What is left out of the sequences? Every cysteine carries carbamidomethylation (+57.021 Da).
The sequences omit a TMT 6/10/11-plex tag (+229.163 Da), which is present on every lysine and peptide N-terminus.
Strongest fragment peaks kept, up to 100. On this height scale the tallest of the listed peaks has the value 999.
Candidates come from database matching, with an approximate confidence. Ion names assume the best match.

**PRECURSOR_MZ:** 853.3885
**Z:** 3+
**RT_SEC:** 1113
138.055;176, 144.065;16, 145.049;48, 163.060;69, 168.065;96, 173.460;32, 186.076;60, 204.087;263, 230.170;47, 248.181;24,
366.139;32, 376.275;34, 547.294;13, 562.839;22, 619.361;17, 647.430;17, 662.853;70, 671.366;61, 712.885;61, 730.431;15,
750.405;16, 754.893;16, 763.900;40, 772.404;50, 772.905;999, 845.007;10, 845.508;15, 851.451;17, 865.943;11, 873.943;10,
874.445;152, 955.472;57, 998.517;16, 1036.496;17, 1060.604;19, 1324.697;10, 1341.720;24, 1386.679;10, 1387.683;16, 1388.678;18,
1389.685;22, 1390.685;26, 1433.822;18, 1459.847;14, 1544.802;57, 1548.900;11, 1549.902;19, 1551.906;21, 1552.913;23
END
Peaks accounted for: 376.275: y1, 619.361: y3, 750.405: y4, 851.451: y5, 998.517: y6, 138.055: ox HexNAc fragment, 144.065: ox HexNAc fragment, 168.065: ox HexNAc-2H2O, 186.076: ox HexNAc-H2O, 204.087: ox HexNAc, 366.139: ox HexHexNAc, 671.366: Y0(2+), 772.905: Y1(2+), 874.445: Y2(2+), 955.472: Y3(2+), 1036.496: Y4(2+), 1341.720: Y0, 1544.802: Y1, 230.170: tag ion
Sequences that fit:
1. N[Glycan:HexNAc2Hex5]FTMNEK, highly likely
Theoretical neutral mass: 2557.1393 Da
Precursor error: +1.7 ppm
Cleavages seen: 5 of 6
Measured neutral mass: 2557.144 Da

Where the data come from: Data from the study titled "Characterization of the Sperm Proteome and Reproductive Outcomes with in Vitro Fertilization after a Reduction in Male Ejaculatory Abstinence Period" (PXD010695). Sample: Homo sapiens. Experimental condition: material: sperm from semen; clinical group: normal. The digest was prepared with trypsin. MS instrument: Orbitrap Fusion | fragmentation: HCD.